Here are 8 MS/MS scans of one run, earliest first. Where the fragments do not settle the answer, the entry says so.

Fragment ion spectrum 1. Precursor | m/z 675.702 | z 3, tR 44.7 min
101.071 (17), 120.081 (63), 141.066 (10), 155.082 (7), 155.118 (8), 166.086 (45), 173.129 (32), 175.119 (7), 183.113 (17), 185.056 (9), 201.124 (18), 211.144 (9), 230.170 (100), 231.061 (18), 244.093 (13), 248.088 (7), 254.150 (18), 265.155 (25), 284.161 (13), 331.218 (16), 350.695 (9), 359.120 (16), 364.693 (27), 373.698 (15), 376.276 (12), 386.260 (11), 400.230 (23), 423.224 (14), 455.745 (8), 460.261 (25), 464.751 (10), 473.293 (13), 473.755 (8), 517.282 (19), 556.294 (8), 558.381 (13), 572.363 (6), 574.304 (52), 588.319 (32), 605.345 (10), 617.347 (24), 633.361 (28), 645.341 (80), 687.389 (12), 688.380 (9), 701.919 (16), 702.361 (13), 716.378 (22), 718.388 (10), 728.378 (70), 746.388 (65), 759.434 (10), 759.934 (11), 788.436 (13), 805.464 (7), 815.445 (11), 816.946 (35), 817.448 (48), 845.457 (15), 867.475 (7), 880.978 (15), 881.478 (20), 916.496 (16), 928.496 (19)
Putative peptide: [+229.1629]-TEGGATVTVK[+229.1629]DDQVF
Chance of being right: 99%
Intensity explained: 74%
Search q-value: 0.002
Precursor neutral mass: 2024.084 Da
Fragment ions: 101.071 [Q immonium], 120.081 [F immonium], 166.086 [y1], 173.129 [int. TV-CO], 183.113 [int. TV-H2O], 201.124 [int. TV], 230.170 [cleaved tag], 231.061 [int. DD], 244.093 [int. DQ], 265.155 [y2], 331.218 [b1], 359.120 [int. DDQ], 460.261 [b2], 473.293 [int. K[+229.1629]D], 517.282 [b3], 556.294 [b4-H2O], 558.381 [int. TVK[+229.1629]], 572.363 [int. VK[+229.1629]D], 574.304 [b4], 588.319 [int. K[+229.1629]DD], 617.347 [a5], 645.341 [b5], 687.389 [int. VK[+229.1629]DD], 701.919 [b10^2], 716.378 [int. K[+229.1629]DDQ], 728.378 [b6-H2O], 746.388 [b6], 759.434 [b11^2], 759.934 [b11^2 isotope], 816.946 [b12^2], 817.448 [b12^2 isotope], 845.457 [b7], 880.978 [b13^2], 881.478 [b13^2 isotope], 928.496 [b8-H2O]

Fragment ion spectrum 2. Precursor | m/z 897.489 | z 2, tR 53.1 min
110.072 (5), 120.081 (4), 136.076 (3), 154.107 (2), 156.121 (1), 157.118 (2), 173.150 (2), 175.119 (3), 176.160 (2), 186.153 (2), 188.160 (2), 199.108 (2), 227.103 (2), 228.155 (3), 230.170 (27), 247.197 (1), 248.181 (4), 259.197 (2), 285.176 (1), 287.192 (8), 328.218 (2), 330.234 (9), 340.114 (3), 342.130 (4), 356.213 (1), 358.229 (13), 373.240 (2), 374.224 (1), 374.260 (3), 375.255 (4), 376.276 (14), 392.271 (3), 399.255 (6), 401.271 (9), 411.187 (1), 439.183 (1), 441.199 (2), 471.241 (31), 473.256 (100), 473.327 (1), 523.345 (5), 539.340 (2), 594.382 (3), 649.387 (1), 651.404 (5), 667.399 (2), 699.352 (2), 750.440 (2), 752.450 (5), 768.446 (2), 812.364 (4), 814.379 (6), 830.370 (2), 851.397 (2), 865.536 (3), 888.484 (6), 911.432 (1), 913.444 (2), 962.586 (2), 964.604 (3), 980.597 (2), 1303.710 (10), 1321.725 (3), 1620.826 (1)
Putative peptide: no reliable match
Precursor neutral mass: 1792.963 Da

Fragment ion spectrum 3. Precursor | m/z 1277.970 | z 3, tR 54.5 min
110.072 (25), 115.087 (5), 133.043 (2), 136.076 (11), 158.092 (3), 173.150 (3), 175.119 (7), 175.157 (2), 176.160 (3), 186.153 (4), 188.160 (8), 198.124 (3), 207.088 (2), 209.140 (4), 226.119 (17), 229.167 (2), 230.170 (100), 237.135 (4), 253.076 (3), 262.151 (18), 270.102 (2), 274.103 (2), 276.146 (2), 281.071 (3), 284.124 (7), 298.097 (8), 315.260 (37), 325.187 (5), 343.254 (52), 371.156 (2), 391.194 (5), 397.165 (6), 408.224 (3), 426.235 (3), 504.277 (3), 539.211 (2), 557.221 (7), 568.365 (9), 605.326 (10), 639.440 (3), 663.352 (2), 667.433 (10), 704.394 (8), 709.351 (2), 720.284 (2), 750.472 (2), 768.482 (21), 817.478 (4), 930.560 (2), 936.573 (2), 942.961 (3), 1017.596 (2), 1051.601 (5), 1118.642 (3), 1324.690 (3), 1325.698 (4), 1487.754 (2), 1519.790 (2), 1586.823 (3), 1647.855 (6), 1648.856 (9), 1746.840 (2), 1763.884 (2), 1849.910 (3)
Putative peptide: [+229.1629]-IPQVTPADSGEYVC[+57.0215]HVSN[+0.9840]GAGSQETSLIVTIESR
Chance of being right: 90%
Intensity explained: 89%
Precursor neutral mass: 3830.888 Da
Fragment ions: 110.072 [H immonium], 133.043 [C(cam) immonium], 136.076 [Y immonium], 158.092 [y1-NH3], 175.119 [y1], 198.124 [int. PQ-CO], 209.140 [int. HV-CO], 226.119 [int. PQ], 230.170 [cleaved tag], 237.135 [int. HV], 262.151 [y2], 270.102 [int. C[+57.0215]H-CO], 274.103 [int. ADS], 284.124 [int. PAD], 298.097 [int. C[+57.0215]H], 315.260 [a1], 325.187 [int. PQV], 343.254 [b1], 371.156 [int. PADS], 391.194 [y3], 397.165 [int. VC[+57.0215]H], 426.235 [int. PQVT], 504.277 [y4], 557.221 [int. PADSGE], 568.365 [b3], 605.326 [y5], 639.440 [a4], 667.433 [b4], 704.394 [y6], 750.472 [b5-H2O], 768.482 [b5], 817.478 [y7], 930.560 [y8], 936.573 [b7], 1017.596 [y9], 1051.601 [b8], 1118.642 [y10], 1324.690 [b11], 1325.698 [b11 isotope], 1487.754 [b12], 1519.790 [y14], 1586.823 [b13], 1647.855 [y16], 1648.856 [y16 isotope], 1849.910 [y18]

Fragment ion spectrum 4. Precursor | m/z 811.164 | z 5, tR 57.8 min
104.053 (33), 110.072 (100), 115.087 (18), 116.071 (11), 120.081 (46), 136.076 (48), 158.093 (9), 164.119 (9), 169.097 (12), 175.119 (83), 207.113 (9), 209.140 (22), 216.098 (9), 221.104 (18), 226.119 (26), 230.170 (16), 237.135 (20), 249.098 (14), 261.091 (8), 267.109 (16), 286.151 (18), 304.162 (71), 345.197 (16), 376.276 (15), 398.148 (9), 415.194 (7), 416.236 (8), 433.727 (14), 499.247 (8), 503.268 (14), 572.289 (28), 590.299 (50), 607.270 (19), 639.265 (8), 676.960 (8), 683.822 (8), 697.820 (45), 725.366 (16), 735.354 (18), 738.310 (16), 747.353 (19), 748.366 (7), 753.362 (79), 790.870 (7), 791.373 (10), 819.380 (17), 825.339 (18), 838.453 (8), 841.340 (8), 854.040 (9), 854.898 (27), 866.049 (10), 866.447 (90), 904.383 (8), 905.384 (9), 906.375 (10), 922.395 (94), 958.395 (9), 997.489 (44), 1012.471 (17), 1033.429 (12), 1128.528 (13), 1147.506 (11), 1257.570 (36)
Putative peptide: [+229.1629]-DASSYLMMEHVSGALSDLSFGEAPAAPQPSMSSEER + a calcium ion in place of two protons (+37.947 Da) (site open)
Chance of being right: 90%
Precursor neutral mass: 4050.784 Da
Fragment ions: 104.053 [M immonium], 110.072 [H immonium], 120.081 [F immonium], 136.076 [Y immonium], 158.093 [y1-NH3], 169.097 [int. AP], 175.119 [y1], 209.140 [int. HV-CO], 216.098 [int. SGA], 226.119 [int. PQ], 230.170 [cleaved tag], 237.135 [int. HV], 249.098 [int. EH-H2O], 261.091 [int. ME], 267.109 [int. EH], 286.151 [y2-H2O], 304.162 [y2], 345.197 [b1], 398.148 [int. MEH], 415.194 [y3-H2O], 416.236 [b2], 503.268 [b3], 572.289 [b4-H2O], 590.299 [b4], 607.270 [y5], 697.820 [b10^2], 725.366 [a5], 735.354 [b5-H2O], 738.310 [y6], 747.353 [b11^2], 753.362 [b5], 790.870 [b12^2], 791.373 [b12^2 isotope], 819.380 [b13^2], 825.339 [y7], 838.453 [a6], 841.340 [y16^2], 854.898 [b14^2], 866.447 [b6], 904.383 [y8-H2O], 905.384 [y8-H2O isotope], 922.395 [y8], 958.395 [y18^2], 997.489 [b7], 1012.471 [b17^2], 1033.429 [y9-NH3], 1128.528 [b8], 1147.506 [y10], 1257.570 [b9]

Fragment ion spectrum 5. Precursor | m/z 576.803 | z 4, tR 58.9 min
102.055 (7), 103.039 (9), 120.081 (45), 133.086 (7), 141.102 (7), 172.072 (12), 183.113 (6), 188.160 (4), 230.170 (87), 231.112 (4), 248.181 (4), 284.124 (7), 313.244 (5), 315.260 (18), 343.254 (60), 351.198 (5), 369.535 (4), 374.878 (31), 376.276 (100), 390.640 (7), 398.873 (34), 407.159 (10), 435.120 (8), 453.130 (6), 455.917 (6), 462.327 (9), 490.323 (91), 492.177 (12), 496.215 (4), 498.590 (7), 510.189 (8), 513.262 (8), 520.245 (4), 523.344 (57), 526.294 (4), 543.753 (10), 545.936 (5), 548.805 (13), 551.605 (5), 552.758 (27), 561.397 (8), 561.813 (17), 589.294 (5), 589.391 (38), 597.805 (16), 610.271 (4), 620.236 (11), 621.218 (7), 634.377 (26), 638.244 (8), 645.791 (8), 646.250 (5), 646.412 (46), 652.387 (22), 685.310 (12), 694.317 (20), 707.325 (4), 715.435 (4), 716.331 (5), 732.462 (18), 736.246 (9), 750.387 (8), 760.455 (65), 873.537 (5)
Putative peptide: [+229.1629]-LFVGNLPADITEDEFK[+229.1629] + a calcium ion in place of two protons (+37.947 Da) (site open)
Chance of being right: 90%
Precursor neutral mass: 2303.183 Da
Fragment ions: 102.055 [E immonium], 120.081 [F immonium], 172.072 [int. GN], 230.170 [cleaved tag], 315.260 [a1], 343.254 [b1], 376.276 [y1], 462.327 [a2], 490.323 [b2], 523.344 [y2], 561.397 [a3], 589.391 [b3], 634.377 [y3-H2O], 646.412 [b4], 652.387 [y3], 707.325 [y10-H2O^2], 716.331 [y10^2], 732.462 [a5], 750.387 [y4-NH3], 760.455 [b5], 873.537 [b6]

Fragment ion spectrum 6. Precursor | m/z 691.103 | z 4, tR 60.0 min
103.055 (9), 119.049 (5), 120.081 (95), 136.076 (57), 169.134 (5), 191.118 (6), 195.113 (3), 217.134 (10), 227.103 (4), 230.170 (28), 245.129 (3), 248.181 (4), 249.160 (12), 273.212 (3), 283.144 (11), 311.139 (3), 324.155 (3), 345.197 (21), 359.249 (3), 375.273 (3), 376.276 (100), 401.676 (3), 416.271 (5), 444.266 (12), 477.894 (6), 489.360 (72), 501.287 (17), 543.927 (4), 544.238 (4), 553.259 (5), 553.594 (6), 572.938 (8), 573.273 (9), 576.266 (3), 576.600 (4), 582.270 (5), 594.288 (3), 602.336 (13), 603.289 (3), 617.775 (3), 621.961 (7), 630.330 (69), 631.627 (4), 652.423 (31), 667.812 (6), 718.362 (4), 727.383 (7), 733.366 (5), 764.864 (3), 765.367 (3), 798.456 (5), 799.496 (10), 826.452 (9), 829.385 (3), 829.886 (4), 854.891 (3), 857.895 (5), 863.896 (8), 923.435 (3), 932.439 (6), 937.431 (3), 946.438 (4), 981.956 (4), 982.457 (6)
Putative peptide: [+229.1629]-DVGEPVPFPEPPESFAFYIK[+229.1629] with a calcium ion in place of two protons (+37.947 Da) (unlocalised)
Chance of being right: 90%
Precursor neutral mass: 2760.383 Da
Fragment ions: 120.081 [F immonium], 136.076 [Y immonium], 195.113 [int. PP], 217.134 [int. PF-CO], 227.103 [int. EP], 230.170 [cleaved tag], 245.129 [int. PF], 283.144 [int. FY-CO], 311.139 [int. FY], 324.155 [int. PPE], 345.197 [b1], 359.249 [y1-NH3], 376.276 [y1], 416.271 [a2], 444.266 [b2], 489.360 [y2], 501.287 [b3], 602.336 [a4], 630.330 [b4], 652.423 [y3], 727.383 [b5], 798.456 [a6], 799.496 [y4], 826.452 [b6]

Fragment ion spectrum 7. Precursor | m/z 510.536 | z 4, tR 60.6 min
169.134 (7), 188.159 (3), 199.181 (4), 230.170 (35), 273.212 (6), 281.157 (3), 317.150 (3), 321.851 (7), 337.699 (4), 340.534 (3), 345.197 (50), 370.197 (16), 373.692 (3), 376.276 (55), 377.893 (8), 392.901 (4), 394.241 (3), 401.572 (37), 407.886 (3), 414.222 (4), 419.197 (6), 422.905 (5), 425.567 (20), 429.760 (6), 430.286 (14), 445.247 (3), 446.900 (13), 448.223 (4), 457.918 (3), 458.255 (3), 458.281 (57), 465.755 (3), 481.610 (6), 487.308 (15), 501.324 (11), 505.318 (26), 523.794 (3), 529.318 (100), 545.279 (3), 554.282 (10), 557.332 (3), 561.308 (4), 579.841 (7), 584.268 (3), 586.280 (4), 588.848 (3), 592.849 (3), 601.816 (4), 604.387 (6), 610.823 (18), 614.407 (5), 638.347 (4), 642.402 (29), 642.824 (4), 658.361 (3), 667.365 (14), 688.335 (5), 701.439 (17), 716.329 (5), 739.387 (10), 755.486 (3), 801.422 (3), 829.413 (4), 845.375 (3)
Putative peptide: [+229.1629]-DLAILLGM[+15.9949]LDPVEK[+229.1629] + a calcium ion in place of two protons (+37.947 Da) (site open)
Chance of being right: 90%
Precursor neutral mass: 2038.115 Da
Fragment ions: 230.170 [cleaved tag], 345.197 [b1], 376.276 [y1], 419.197 [y5-NH3^2], 430.286 [a2], 458.281 [b2], 487.308 [y2-H2O], 501.324 [a3], 505.318 [y2], 529.318 [b3], 554.282 [y8-CH4SO^2], 586.280 [y8^2], 604.387 [y3], 610.823 [y9-CH4SO^2], 614.407 [a4], 642.402 [b4], 642.824 [y9^2], 701.439 [y4], 755.486 [b5]

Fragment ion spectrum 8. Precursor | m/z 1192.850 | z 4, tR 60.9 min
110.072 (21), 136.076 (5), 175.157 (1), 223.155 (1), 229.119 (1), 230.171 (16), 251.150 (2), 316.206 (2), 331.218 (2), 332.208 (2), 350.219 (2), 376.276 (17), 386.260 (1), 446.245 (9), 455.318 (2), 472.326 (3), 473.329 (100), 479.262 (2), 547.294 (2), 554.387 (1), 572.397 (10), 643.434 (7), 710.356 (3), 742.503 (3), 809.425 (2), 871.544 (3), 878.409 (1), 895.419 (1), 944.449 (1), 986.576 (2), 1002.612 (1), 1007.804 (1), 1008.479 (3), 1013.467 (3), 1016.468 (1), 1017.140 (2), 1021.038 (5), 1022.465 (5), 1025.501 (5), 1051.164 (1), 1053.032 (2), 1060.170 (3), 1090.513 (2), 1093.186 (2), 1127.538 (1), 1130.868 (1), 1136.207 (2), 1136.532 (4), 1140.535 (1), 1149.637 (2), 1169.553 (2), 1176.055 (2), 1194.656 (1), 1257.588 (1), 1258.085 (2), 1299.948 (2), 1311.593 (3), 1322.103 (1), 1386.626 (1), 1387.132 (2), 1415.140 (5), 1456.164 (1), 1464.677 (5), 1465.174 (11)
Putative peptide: [+229.1629]-TDTYVTDNGDGTYRVQYTAYEEGVHLVEVLYDEVAVPK[+229.1629] at M+1
Chance of being right: 99%
Intensity explained: 88%
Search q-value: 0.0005
Precursor neutral mass: 4767.371 Da (M+1 peak)
Fragment ions: 110.072 [H immonium], 136.076 [Y immonium], 223.155 [int. HL-CO], 229.119 [int. VE], 230.171 [cleaved tag], 251.150 [int. HL], 331.218 [b1], 350.219 [int. VHL], 376.276 [y1], 446.245 [b2], 455.318 [y2-H2O], 473.329 [y2], 479.262 [int. HLVE], 547.294 [b3], 554.387 [y3-H2O], 572.397 [y3], 643.434 [y4], 710.356 [b4], 742.503 [y5], 809.425 [b5], 871.544 [y6], 944.449 [b15^2], 986.576 [y7], 1008.479 [b16^2], 1022.465 [b25^3], 1025.501 [b7], 1060.170 [b26^3], 1093.186 [b27^3], 1136.207 [b28^3], 1136.532 [b28^3 isotope], 1140.535 [b18^2], 1149.637 [y8], 1176.055 [b19^2], 1257.588 [b20^2], 1258.085 [b20^2 isotope], 1311.593 [b10], 1322.103 [b21^2], 1386.626 [b22^2], 1387.132 [b22^2 isotope], 1415.140 [b23^2], 1456.164 [b24-NH3^2], 1464.677 [b24^2], 1465.174 [b24^2 isotope]

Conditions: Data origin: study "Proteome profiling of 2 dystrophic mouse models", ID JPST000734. This one is from Mus musculus. The peptides come from proteins digested with trypsin. These are HCD spectra acquired on Q Exactive.